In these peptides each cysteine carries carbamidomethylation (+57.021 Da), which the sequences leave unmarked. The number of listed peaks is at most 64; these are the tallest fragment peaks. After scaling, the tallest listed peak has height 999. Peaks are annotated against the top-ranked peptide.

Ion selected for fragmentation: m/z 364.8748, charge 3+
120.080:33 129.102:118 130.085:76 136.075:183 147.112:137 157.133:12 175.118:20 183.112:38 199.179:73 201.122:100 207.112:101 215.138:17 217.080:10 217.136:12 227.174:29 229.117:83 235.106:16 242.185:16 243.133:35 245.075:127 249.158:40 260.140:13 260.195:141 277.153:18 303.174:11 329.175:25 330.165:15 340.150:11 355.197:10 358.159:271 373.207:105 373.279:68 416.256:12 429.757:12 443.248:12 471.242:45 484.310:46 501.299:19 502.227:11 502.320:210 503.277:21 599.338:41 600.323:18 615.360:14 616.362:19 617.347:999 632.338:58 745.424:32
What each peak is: 147.112 y1 +K, 373.207 y3 +PE, 501.299 y4 +K, 632.338 y5 +M, 745.424 y6 +I, 429.757 y7++ +L, 235.106 b2 +AY, 129.102 y1-H2O, 130.085 y1-NH3, 355.197 y3-H2O, 207.112 a2, 136.075 immonium Y
Proposed peptide: AYLIMKPEK, probability 0.99
Modifications: none
Calculated mass: 1091.6049 Da
Precursor mass error: -2.1 ppm
Intensity explained: 25%
Cleavages seen: 6 of 8
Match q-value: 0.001
Species: Caenorhabditis elegans
Neutral mass: 1091.603 Da
Residues whose order the peaks leave open: A1-Y2, P7-E8

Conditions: Taxon: Caenorhabditis elegans. Digestion protease: trypsin. Fragment spectra were generated by HCD and measured on Orbitrap Exploris 480.